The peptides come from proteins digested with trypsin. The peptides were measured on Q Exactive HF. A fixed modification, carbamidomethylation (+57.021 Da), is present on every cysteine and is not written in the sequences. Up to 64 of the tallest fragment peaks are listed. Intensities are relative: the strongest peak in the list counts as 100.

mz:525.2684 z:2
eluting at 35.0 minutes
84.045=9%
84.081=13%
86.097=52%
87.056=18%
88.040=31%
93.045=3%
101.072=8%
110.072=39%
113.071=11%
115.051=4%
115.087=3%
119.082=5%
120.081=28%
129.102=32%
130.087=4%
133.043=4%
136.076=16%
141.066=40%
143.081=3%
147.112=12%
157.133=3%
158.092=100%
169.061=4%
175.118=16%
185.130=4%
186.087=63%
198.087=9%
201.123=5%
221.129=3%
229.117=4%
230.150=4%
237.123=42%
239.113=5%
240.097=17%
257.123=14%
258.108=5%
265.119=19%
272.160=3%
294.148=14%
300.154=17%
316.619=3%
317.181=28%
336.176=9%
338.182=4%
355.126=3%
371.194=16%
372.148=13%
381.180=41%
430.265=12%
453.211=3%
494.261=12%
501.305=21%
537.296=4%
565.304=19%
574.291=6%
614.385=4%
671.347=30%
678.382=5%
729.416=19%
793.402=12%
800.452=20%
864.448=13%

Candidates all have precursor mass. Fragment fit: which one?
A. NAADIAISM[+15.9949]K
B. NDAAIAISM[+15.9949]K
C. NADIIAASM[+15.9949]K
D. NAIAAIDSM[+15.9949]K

A, i.e. NAADIAISM[+15.9949]K.

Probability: 0.99
Identified fragments:
- a_2, 158.09
- b_2, 186.09
- L/I immonium, 86.10
- y_3, 381.18
- y_1-H2O, 129.10
- D immonium, 88.04
- y_3-CH4SO, 317.18
- y_5-CH4SO, 501.31
- y_8-CH4SO, 800.45
- y_7-CH4SO, 729.42
- y_5, 565.30
- a_1, 87.06
- int. ADI, 300.15
- b_3-NH3, 240.10
- int. AADI, 371.19
- y_2, 294.15
- b_3, 257.12
- y_8, 864.45
- b_4, 372.15
- K-NH3 immonium, 84.08
- y_1, 147.11
- y_7, 793.40
- y_4-CH4SO, 430.27
- y_4, 494.26
- int. IS, 201.12
- int. AAD, 258.11
- y_6, 678.38
- b_3-H2O, 239.11
- b_2-NH3, 169.06
- int. IA, 185.13
- y_2-CH4SO, 230.15
- y_6-CH4SO, 614.39
- int. DI, 229.12
- y_1-NH3, 130.09
- b_4-NH3, 355.13
- int. IA-CO, 157.13
- int. AA-CO, 115.09
- int. AIS, 272.16
- int. AA, 143.08